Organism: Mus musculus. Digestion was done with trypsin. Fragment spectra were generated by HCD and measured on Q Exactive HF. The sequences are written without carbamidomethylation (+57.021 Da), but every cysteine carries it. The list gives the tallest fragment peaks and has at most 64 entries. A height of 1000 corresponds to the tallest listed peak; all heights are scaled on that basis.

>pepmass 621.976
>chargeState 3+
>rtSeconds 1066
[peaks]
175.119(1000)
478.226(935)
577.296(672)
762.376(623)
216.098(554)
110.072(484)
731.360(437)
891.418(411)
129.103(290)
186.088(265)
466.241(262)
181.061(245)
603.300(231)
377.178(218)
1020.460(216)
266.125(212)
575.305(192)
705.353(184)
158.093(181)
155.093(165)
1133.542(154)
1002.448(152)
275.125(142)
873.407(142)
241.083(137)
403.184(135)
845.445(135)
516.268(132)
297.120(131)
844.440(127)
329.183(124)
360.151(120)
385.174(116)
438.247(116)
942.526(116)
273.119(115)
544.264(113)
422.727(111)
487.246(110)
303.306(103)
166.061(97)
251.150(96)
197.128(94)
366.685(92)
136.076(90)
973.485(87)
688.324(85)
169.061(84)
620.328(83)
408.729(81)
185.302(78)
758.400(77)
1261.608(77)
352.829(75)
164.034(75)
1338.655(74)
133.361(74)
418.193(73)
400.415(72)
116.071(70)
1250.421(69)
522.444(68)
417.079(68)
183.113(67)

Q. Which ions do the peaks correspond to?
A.
175.119,y1 +R
377.178,y3 +SD
478.226,y4 +T
577.296,y5 +V
705.353,y6 +Q
762.376,y7 +G
891.418,y8 +E
1020.460,y9 +E
1133.542,y10 +L
1261.608,y11 +Q
216.098,b2 +SQ
329.183,b3 +L
466.241,b4 +H
603.300,b5 +H
731.360,b6 +Q
844.440,b7 +L
422.727,b7++
973.485,b8 +E
487.246,b8++
158.093,y1-NH3
273.119,y2-NH3
360.151,y3-NH3
688.324,y6-NH3
873.407,y8-H2O
1002.448,y9-H2O
438.247,a4
575.305,a5
186.088,internal GQ
251.150,internal LH
266.125,internal HQ
275.125,internal HH
403.184,internal HHQ
516.268,internal QLHH
110.072,immonium H
845.445,b7 M+1

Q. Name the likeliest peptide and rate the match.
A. SQLHHQLEEGQVTSDR - good

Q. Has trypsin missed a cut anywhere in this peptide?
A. No missed cleavages.

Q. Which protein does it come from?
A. Unconventional myosin-Va (Myo5c, E9Q1F5), residues 1041 to 1056.